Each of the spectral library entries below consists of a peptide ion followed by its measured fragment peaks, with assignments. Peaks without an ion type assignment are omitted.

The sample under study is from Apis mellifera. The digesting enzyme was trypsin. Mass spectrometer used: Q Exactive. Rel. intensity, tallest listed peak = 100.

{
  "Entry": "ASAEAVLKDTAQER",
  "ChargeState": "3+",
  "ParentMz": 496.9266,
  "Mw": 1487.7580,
  "ions": [[141.066, 12, "b2-H2O"], [159.077, 37, "b2"], [175.119, 63, "y1"], [212.102, 14, "b3-H2O"], [359.154, 13, "b4"], [424.214, 14, "y7 2+"], [480.758, 6, "y8 2+"], [503.259, 6, "y4"], [565.811, 8, "y10 2+"], [604.304, 59, "y5"], [701.313, 5, "y6-H2O"], [719.330, 100, "y6"], [847.428, 79, "y7"], [960.515, 56, "y8"], [1130.624, 8, "y10"], [1330.692, 15, "y12"]]
}
Confidence: almost certain

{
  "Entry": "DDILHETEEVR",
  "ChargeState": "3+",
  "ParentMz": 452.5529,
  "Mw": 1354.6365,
  "ions": [[110.072, 54, "imm(H)"], [158.092, 16, "y1-NH3"], [175.119, 70, "y1"], [203.066, 15, "a2"], [231.061, 10, "b2"], [257.161, 3, "y2-NH3"], [274.187, 35, "y2"], [308.159, 3, "y5-H2O 2+"], [362.180, 2, "internal LHE-H2O"], [364.232, 3, "internal ILH"], [380.193, 7, "internal LHE"], [403.226, 14, "y3"], [532.269, 12, "y4"], [615.305, 2, "y5-H2O"], [633.320, 54, "y5"], [744.350, 27, "y6-H2O"], [762.361, 98, "y6"], [881.412, 7, "y7-H2O"], [899.419, 100, "y7"], [1012.503, 8, "y8"]]
}
Confidence: almost certain